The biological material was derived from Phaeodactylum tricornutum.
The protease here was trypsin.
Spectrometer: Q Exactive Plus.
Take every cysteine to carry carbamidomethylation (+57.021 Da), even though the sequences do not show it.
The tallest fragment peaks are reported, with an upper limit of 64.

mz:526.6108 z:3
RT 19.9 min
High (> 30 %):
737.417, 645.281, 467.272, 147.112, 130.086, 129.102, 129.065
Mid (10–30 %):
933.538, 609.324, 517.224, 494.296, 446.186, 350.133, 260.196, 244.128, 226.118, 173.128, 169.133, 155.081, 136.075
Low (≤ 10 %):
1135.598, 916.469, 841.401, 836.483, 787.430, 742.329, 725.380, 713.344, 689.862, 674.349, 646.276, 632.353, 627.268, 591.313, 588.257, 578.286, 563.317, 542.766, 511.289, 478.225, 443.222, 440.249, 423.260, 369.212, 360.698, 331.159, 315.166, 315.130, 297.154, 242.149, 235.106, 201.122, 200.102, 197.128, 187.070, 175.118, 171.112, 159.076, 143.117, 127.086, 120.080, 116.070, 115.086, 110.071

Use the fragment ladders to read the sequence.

The precursor is at m/z 526.6108, its charge is 3+, and its neutral mass is 1576.811 Da.

The y-ion series, read from the C-terminus, with a start of 19.018 (water plus a proton):
y1 147.112: +128.094 = K
y2 260.196: +113.084 = L/I
y3 423.260: +163.064 = Y
y4 494.296: +71.036 = A
y5 609.324: +115.028 = D
y6 737.417: +128.093 = K
y7 836.483: +99.066 = V
y8 933.538: +97.055 = P
y10 1135.598: +202.060 = a gap, perhaps A + M, or D + S
Between the last y ion and the whole peptide (MH+): 442.22 = a gap (residues unknown)

b series read N-terminus first; origin at a proton (1.007):
b? 129.065: +128.058 = a gap, perhaps Q, or A + G
b? 200.102: +71.037 = A
b? 315.130: +115.028 = D
b? 443.222: +128.092 = K
b? 645.281: +202.059 = a gap, perhaps A + M, or D + S
b? 742.329: +97.048 = P
b? 841.401: +99.072 = V

These singly charged ions give only part of the sequence: [128.058 Da]ADK[202.059 Da]PVKDAYLK. Mass does not tell L from I, so L stands for either.

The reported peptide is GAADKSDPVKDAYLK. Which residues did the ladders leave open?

128.058 = GA (calculated 128.059)
202.059 = SD (calculated 202.059)
Calculated mass 1576.810 Da; observed 1576.811 Da.

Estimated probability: 0.99
Fragment matches: y1-H2O at 129.102; b7 at 645.281; y1 at 147.112; y6 at 737.417; y1-NH3 at 130.086; y8++ at 467.272; b2 at 129.065; Y immonium at 136.075; internal PV-CO at 169.133; y5 at 609.324; internal DK at 244.128; y2 at 260.196; y4 at 494.296; internal DAY at 350.133; y8 at 933.538; internal DKSD at 446.186; internal PV at 197.128; b7-H2O at 627.268; y7 at 836.483; b9 at 841.401; internal DKS at 331.159; y5-H2O at 591.313; b3 at 200.102; b4 at 315.130; internal KDAY at 478.225; internal PVKDAY at 674.349; internal ADK at 315.166; y13++ at 725.380; b8 at 742.329; y11++ at 632.353; y3 at 423.260; y6-NH3++ at 360.698; y10 at 1135.598; y12++ at 689.862; b12++ at 578.286; internal AD at 187.070; internal AD-CO at 159.076; y6++ at 369.212; internal DPVK at 440.249; b5 at 443.222; b11++ at 542.766; internal PVKDA at 511.289; internal AY at 235.106